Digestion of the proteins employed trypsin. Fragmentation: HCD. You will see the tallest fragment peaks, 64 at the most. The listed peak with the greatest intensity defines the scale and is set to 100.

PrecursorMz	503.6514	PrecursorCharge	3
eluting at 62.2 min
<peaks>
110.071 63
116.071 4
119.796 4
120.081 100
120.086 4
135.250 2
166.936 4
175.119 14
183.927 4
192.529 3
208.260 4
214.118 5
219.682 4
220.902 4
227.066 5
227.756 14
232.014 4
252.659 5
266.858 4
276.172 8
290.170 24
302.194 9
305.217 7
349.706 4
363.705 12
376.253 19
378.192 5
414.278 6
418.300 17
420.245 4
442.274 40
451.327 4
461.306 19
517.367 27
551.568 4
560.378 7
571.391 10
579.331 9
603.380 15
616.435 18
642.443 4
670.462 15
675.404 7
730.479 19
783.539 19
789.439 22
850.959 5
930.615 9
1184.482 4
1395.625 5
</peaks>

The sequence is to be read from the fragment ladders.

Precursor m/z = 503.6514, charge = 3+, neutral mass = 1507.932 Da.

y ladder, starting at 19.018 for water plus a proton, read from the C-terminus:
y1 175.119: +156.101 = R
y ion 571.391: +396.272 = an unread stretch
y ion 670.462: +99.071 = V
y ion 783.539: +113.077 = L/I
y ion 930.615: +147.076 = F
Delta mass, final y ion to intact peptide (MH+): 578.32 = possibly H + H, after taking off the terminal +304.21

b-ion ladder, read starting at the N-terminus, from a single proton (1.007):
b1 442.274: +441.267 = H with the terminal +304.21
b2 579.331: +137.057 = H

From these steps alone: (tmtpro)-HHFLV(396.272 Da)R. L = Leu or Ile.

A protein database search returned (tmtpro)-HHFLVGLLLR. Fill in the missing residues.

GLLL weighs 396.274, for the gap of 396.272.
Peptide mass: 1507.931 Da (calculated).

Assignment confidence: confident
Explained peaks:
m/z 175.119: y1
m/z 571.391: y5
m/z 670.462: y6
m/z 783.539: y7
m/z 930.615: y8
m/z 442.274: b1
m/z 579.331: b2
m/z 290.170: b2²⁺
m/z 363.705: b3²⁺
m/z 420.245: b4²⁺
m/z 414.278: a1
m/z 110.071: immonium H
m/z 120.081: immonium F
m/z 305.217: whole tag